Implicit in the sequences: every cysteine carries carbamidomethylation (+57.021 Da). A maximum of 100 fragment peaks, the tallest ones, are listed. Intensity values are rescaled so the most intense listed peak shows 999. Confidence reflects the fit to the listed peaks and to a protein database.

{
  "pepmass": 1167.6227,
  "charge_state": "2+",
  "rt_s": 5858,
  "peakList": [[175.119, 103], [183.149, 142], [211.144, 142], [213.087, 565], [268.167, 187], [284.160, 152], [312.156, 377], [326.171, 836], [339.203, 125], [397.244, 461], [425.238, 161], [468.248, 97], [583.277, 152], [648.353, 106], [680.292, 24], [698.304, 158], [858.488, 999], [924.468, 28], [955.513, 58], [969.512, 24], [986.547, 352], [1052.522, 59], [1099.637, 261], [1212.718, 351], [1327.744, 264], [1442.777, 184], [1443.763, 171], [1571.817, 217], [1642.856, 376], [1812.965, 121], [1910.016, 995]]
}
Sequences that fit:
- LPDVPGLAEDDLLQPICLTVR (prob. 0.99)
Mods: only the fixed ones
Monoisotopic mass: 2333.2301 Da
Matched intensity: 93%
Backbone bonds with an ion: 14 of 20
Order not fixed by the main ion series: L1-P2, G6-L7, P15-I16, C17-V20
Peaks accounted for: y1 175.119, a2 183.149, b2 211.144, int(PD) 213.087, int(PGL) 268.167, int(PDV) 312.156, b3 326.171, int(LQP) 339.203, a4 397.244, b4 425.238, int(PGLAE) 468.248, int(PGLAED) 583.277, y5 648.353, y7 858.488, y17++ 955.513, y8-NH3 969.512, y8 986.547, y9 1099.637, y10 1212.718, y11 1327.744, y12 1442.777, y13 1571.817, y14 1642.856, y16 1812.965, y17 1910.016

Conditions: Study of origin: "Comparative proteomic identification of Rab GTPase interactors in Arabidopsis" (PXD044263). The sample was prepared from Arabidopsis thaliana. Conditions of this sample: strain: Col-0; material: roots; treatment: naphthyl acetic acid; dose: 5 µM; time: 3 days after treatment (17 days growth); medium: 0.3x Murashige and Skoog, 1% sucrose, liquid; extract: anti-GFP co-immunoprecipitation of crosslinked microsomes. Proteins were digested with trypsin. Run on Q Exactive.